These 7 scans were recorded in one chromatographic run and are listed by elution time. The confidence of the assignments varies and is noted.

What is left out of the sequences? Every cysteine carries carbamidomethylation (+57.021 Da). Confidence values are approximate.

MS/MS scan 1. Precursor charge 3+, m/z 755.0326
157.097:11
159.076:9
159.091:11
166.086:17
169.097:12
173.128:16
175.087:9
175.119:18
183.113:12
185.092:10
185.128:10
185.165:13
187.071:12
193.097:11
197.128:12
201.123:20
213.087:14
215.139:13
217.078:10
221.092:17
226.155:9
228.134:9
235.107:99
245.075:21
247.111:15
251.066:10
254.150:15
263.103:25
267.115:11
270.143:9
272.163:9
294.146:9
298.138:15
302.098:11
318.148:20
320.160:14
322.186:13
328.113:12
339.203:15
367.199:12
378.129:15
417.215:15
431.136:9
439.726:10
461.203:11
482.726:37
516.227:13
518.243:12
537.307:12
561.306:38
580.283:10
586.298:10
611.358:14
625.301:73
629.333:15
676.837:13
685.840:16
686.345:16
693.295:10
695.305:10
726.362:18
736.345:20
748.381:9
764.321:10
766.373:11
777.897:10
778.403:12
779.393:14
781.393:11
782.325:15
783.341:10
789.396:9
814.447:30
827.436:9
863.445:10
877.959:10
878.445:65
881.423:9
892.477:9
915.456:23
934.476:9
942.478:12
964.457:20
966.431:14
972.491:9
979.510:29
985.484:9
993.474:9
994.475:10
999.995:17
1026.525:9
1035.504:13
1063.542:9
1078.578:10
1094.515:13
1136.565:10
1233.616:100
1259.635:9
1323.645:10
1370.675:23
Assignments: 175.119: y(1) | 1136.565: y(10) | 1233.616: y(11) | 1370.675: y(12) | 685.840: y(12)(2+) | 777.897: y(14)(2+) | 827.436: y(15)(2+) | 877.959: y(16)(2+) | 942.478: y(17)(2+) | 999.995: y(18)(2+) | 263.103: b(2) | 378.129: b(3) | 676.837: y(12)-H2O(2+) | 235.107: a(2) | 254.150: int(TVA-H2O) | 270.143: int(PTA) | 272.163: int(TVA) | 322.186: int(AIH) | 686.345: y(12)(2+) iso1 | 778.403: y(14)(2+) iso1
Match: DFDETVAIHPTASEELVTMR picked at isotope +2 (prob. 0.99)

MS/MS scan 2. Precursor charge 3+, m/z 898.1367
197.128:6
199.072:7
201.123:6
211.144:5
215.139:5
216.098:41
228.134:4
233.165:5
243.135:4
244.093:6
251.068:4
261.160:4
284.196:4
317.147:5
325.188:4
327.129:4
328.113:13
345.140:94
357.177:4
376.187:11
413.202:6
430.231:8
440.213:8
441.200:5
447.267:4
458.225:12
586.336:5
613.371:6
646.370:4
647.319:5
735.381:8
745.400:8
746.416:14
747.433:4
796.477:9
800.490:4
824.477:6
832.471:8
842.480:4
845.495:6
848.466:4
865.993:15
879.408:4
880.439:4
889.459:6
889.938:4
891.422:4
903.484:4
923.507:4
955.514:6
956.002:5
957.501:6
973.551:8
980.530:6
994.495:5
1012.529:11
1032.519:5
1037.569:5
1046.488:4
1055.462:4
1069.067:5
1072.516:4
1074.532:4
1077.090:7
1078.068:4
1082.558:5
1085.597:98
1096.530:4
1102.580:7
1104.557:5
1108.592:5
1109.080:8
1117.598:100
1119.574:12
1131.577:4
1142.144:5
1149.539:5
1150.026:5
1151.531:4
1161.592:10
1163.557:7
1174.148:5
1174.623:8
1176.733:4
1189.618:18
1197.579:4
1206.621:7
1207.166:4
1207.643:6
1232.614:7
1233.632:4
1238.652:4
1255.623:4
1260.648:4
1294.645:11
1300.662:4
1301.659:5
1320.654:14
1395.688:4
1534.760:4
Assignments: 586.336: y(5) | 796.477: y(7) | 1176.733: y(11) | 824.477: y(15)(2+) | 955.514: y(17)(2+) | 1012.529: y(18)(2+) | 1069.067: y(19)(2+) | 1117.598: y(20)(2+) | 1174.148: y(21)(2+) | 1238.652: y(22)(2+) | 216.098: b(2) | 345.140: b(3) | 458.225: b(4) | 889.459: y(16)-NH3(2+) | 923.507: y(17)-CH4SO(2+) | 980.530: y(18)-CH4SO(2+) | 1085.597: y(20)-CH4SO(2+) | 1108.592: y(20)-H2O(2+) | 1109.080: y(20)-NH3(2+) | 1142.144: y(21)-CH4SO(2+) | 199.072: b(2)-NH3 | 327.129: b(3)-H2O | 328.113: b(3)-NH3 | 440.213: b(4)-H2O | 441.200: b(4)-NH3 | 879.408: b(8)-H2O | 317.147: a(3) | 430.231: a(4) | 201.123: int(SI) | 211.144: int(IP) | 215.139: int(EI-CO) | 228.134: int(LN) | 243.135: int(EI) | 244.093: int(NE) | 284.196: int(AVL) | 325.188: int(PLN) | 357.177: int(NEI)
Match: TNEIPLNDM(ox)PSMRPAVLPLPSINR picked at isotope +1 (prob. 0.50); else TNEIPLNDMPSM(ox)RPAVLPLPSINR picked at isotope +1 (prob. 0.40)

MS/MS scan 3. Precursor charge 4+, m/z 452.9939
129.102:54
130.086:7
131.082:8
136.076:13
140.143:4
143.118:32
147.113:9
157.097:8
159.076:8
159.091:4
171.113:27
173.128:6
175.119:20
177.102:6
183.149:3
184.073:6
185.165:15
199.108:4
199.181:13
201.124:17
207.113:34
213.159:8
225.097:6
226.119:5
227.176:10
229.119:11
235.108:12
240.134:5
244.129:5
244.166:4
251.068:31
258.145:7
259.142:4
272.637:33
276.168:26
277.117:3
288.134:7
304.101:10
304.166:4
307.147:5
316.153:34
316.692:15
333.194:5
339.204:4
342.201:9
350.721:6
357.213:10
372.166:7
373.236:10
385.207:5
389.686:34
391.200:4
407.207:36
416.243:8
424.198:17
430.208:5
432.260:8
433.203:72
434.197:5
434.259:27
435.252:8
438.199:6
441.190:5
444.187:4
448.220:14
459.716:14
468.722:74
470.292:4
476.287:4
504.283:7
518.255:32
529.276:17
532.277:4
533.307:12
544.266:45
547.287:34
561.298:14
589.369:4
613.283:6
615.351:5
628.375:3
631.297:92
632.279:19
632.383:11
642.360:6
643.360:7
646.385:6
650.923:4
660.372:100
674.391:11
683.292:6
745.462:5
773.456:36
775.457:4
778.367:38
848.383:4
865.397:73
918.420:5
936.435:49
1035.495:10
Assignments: 175.119: y(1) | 276.168: y(2) | 407.207: y(3) | 544.266: y(4) | 272.637: y(4)(2+) | 631.297: y(5) | 316.153: y(5)(2+) | 778.367: y(6) | 389.686: y(6)(2+) | 865.397: y(7) | 433.203: y(7)(2+) | 936.435: y(8) | 468.722: y(8)(2+) | 1035.495: y(9) | 518.255: y(9)(2+) | 157.097: b(2) | 304.166: b(3) | 432.260: b(4) | 547.287: b(5) | 660.372: b(6) | 773.456: b(7) | 259.142: y(2)-NH3 | 613.283: y(5)-H2O | 307.147: y(5)-H2O(2+) | 424.198: y(7)-H2O(2+) | 918.420: y(8)-H2O | 459.716: y(8)-H2O(2+) | 529.276: b(5)-H2O | 642.360: b(6)-H2O | 129.102: a(2) | 745.462: a(7) | 131.082: int(AS-CO) | 143.118: int(VA-CO) | 159.076: int(AS) | 171.113: int(VA) | 185.165: int(IV-CO) | 199.181: int(II-CO) | 201.124: int(DI-CO) | 207.113: int(SF-CO) | 213.159: int(IV) | 225.097: int(SH) | 227.176: int(II) | 229.119: int(DI) | 235.108: int(SF) | 240.134: int(VAS-H2O) | 244.129: int(KD) | 258.145: int(VAS) | 333.194: int(GFK) | 342.201: int(DII) | 357.213: int(KDI) | 372.166: int(FSH) | 391.200: int(FKD) | 448.220: int(GFKD) | 504.283: int(FKDI) | 643.360: b(6)-H2O iso1
Match: VGFKDIIVASFSHMTR picked at isotope +1 (prob. 0.99)

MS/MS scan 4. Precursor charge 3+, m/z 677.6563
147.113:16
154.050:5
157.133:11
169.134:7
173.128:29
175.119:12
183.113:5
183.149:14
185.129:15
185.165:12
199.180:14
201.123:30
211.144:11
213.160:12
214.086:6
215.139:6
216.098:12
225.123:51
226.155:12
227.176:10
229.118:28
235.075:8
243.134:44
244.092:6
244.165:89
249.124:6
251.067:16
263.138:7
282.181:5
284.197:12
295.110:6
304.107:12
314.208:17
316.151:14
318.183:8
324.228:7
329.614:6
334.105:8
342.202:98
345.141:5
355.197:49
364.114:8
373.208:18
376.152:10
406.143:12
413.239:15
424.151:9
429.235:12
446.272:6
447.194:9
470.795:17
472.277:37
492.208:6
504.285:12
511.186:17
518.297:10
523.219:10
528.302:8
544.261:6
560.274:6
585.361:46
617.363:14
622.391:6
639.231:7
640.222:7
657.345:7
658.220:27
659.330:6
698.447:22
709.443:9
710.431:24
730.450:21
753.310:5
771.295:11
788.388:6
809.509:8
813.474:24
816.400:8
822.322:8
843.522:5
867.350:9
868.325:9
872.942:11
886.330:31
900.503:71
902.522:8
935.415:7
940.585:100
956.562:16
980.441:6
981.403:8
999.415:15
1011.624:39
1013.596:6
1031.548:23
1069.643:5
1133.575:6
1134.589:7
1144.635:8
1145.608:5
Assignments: 147.113: y(1) | 244.165: y(2) | 373.208: y(3) | 472.277: y(4) | 585.361: y(5) | 698.447: y(6) | 813.474: y(7) | 900.503: y(8) | 1031.548: y(9) | 1144.635: y(10) | 511.186: b(4) | 658.220: b(5) | 886.330: b(7) | 999.415: b(8) | 226.155: y(2)-H2O | 355.197: y(3)-H2O | 868.325: b(7)-H2O | 935.415: b(8)-CH4SO | 981.403: b(8)-H2O | 316.151: int(SDI) | 334.105: int(MSD) | 342.202: int(IDL) | 376.152: int(M(ox)ID) | 406.143: int(MEY-H2O) | 424.151: int(MEY) | 429.235: int(SDII) | 447.194: int(DLMS)
Match: SMEYM(ox)IDLMSDIIVEPK picked at isotope +1 (prob. 0.50); else SM(ox)EYMIDLMSDIIVEPK picked at isotope +1 (prob. 0.50)

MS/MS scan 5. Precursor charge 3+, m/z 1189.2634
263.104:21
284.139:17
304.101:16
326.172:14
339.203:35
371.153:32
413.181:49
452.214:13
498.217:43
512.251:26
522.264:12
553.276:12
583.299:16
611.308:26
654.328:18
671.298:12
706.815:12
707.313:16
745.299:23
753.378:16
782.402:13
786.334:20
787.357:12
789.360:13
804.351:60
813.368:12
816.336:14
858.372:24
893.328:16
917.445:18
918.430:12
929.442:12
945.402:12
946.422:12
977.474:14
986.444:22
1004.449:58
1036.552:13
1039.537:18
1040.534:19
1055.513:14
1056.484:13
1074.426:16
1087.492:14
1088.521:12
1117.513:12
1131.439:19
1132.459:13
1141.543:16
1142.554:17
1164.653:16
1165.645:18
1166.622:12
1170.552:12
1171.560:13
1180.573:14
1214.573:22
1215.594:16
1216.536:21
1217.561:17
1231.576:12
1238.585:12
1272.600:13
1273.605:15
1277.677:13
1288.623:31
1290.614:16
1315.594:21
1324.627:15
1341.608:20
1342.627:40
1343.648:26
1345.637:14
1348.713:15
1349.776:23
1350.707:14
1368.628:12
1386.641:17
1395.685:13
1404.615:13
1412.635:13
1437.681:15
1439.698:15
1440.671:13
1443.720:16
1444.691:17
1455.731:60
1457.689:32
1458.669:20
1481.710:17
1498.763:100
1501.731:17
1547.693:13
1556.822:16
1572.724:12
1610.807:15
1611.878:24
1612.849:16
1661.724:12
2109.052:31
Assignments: 522.264: y(4) | 1141.543: y(9) | 1288.623: y(10) | 1498.763: y(12) | 2109.052: y(18) | 789.360: b(7) | 1004.449: b(9) | 1214.573: b(11) | 1342.627: b(12) | 1455.731: b(13) | 512.251: y(8)-NH3(2+) | 1481.710: y(12)-NH3 | 339.203: b(3)-H2O | 858.372: b(8)-H2O | 986.444: b(9)-H2O | 1324.627: b(12)-H2O | 326.172: int(PLD) | 498.217: int(PLDGD) | 1142.554: y(9) iso1
Match: KVEETSDSQPLQIPLDGDIPIFTEEFLNFNK picked at isotope +2 (prob. 0.90)

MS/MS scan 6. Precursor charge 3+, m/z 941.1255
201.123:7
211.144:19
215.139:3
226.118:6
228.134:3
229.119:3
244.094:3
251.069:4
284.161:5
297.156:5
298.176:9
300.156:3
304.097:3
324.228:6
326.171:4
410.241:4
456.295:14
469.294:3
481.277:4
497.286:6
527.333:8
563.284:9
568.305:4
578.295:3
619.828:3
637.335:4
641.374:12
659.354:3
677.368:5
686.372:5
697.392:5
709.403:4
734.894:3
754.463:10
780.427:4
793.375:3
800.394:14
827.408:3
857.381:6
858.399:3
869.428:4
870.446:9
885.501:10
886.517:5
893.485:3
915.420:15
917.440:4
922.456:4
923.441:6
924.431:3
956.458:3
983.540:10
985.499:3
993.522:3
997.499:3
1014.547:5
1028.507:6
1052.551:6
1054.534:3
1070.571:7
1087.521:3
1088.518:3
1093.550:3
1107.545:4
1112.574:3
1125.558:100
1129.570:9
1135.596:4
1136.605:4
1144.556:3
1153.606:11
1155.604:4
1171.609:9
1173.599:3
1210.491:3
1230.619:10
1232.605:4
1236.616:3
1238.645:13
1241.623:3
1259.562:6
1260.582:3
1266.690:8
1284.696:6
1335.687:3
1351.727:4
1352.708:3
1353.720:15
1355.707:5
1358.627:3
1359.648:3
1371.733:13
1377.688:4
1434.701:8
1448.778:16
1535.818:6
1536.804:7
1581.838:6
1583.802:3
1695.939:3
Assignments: 456.295: y(4) | 527.333: y(5) | 641.374: y(6) | 754.463: y(7) | 885.501: y(8) | 1014.547: y(9) | 1129.570: y(10) | 1230.619: y(11) | 1377.688: y(12) | 1434.701: y(13) | 229.119: b(2) | 300.156: b(3) | 780.427: b(8) | 578.295: b(6)-H2O | 201.123: a(2)
Match: EVAPQALALCDAFGFTDEMLNAPIAR picked at isotope +1 (prob. 0.98)

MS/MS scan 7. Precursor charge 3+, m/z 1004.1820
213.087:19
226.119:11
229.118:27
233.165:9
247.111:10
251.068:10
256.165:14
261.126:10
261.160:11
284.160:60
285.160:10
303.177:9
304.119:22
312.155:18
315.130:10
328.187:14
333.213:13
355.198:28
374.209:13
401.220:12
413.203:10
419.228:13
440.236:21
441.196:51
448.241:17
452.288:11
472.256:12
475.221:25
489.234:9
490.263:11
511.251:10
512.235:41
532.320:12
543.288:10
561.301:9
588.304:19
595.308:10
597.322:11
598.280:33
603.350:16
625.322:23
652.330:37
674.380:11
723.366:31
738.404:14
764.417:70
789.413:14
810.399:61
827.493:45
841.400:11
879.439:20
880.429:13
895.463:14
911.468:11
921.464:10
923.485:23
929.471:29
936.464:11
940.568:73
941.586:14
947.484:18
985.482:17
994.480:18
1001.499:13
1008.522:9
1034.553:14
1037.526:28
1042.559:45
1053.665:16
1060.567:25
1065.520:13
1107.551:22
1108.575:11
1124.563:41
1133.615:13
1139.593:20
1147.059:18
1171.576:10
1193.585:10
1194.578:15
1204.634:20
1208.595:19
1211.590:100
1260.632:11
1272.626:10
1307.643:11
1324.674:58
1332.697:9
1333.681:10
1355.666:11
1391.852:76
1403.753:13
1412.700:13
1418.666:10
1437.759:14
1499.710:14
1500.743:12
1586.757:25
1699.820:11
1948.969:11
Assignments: 333.213: y(3) | 448.241: y(4) | 595.308: y(5) | 652.330: y(6) | 723.366: y(7) | 810.399: y(8) | 923.485: y(9) | 1037.526: y(10) | 1124.563: y(11) | 1211.590: y(12) | 1324.674: y(13) | 1437.759: y(14) | 1948.969: y(19) | 261.160: b(2) | 419.228: b(4) | 603.350: b(6) | 674.380: b(7) | 789.413: b(8) | 947.484: b(10) | 1060.567: b(11) | 1500.743: b(15) | 1193.585: y(12)-H2O | 1307.643: y(13)-NH3 | 401.220: b(4)-H2O | 929.471: b(10)-H2O | 1042.559: b(11)-H2O | 233.165: a(2) | 256.165: int(ALA) | 312.155: int(PDV) | 315.130: int(AADG) | 441.196: int(PDVE) | 512.235: int(PDVEA) | 625.322: int(PDVEAI) | 1194.578: y(12)-H2O iso1
Match: FLSALAADGTIPDVEAIISSNLSAGFDSVK picked at isotope +2 (prob. 0.99)

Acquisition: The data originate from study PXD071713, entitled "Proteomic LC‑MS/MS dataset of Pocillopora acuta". Derived from Pocillopora acuta. Sample conditions: material: whole larvae (pool of 10); time: stage 4 settler. Peptides were produced with trypsin as the protease. Measured on Q Exactive HF (HCD).